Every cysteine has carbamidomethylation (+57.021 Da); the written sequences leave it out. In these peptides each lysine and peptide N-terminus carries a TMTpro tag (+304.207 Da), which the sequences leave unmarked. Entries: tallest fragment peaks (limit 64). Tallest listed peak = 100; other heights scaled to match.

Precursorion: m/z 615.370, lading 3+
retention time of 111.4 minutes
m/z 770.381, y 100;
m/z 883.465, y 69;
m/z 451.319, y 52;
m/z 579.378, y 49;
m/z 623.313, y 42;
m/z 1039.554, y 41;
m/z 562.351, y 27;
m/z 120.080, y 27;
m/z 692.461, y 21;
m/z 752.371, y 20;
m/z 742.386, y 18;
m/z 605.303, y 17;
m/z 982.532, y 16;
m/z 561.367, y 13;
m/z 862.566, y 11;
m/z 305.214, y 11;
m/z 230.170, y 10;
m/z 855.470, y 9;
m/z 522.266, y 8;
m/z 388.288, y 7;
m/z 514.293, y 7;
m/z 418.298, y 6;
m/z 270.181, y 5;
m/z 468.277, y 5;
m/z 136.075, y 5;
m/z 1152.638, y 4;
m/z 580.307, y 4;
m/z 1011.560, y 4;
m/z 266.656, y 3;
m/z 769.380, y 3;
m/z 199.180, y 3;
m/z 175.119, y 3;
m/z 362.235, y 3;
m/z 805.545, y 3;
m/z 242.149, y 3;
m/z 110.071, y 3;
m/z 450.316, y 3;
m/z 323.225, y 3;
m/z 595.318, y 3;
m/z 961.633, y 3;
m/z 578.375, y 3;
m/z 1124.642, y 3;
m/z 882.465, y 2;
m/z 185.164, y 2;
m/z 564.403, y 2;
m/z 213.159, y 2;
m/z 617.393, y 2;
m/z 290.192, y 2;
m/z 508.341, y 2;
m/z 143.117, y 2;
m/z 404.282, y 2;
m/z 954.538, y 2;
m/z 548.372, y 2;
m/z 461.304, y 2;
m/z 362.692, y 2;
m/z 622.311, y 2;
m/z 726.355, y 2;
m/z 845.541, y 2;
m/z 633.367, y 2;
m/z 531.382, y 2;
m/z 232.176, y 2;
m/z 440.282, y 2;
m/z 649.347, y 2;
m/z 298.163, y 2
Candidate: GCTFLVGLIQK, 99%
Formula: C72[13C]14H144N16[15N]4O21S; Share of listed intensity explained: 86%; Bond coverage: 10 of 10; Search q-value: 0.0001; Measured neutral mass: 1843.088 Da; Order taken from the database: none
Fragment ions: 120.080 = imm. F, 185.164 = internal-LV-CO, 213.159 = internal-LV, 242.149 = internal-IQ, 270.181 = internal-LVG, 290.192 = y2 2+, 305.214 = intact tag, 362.235 = b1, 451.319 = y1, 522.266 = b2, 561.367 = y2-H2O, 562.351 = y2-NH3, 579.378 = y2, 595.318 = a3, 605.303 = b3-H2O, 623.313 = b3, 692.461 = y3, 742.386 = a4, 752.371 = b4-H2O, 770.381 = b4, 805.545 = y4, 845.541 = y5-NH3, 855.470 = a5, 862.566 = y5, 883.465 = b5, 954.538 = a6, 961.633 = y6, 982.532 = b6, 1011.560 = a7, 1039.554 = b7, 1124.642 = a8, 1152.638 = b8

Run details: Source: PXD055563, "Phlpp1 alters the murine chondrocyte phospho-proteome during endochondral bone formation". In terms of species, the sample is from Mus musculus. Conditions of this sample: material: chondrocytes; extract: total protein (unenriched); fraction: 12. Proteolysis: trypsin. The instrument was Orbitrap Fusion Lumos.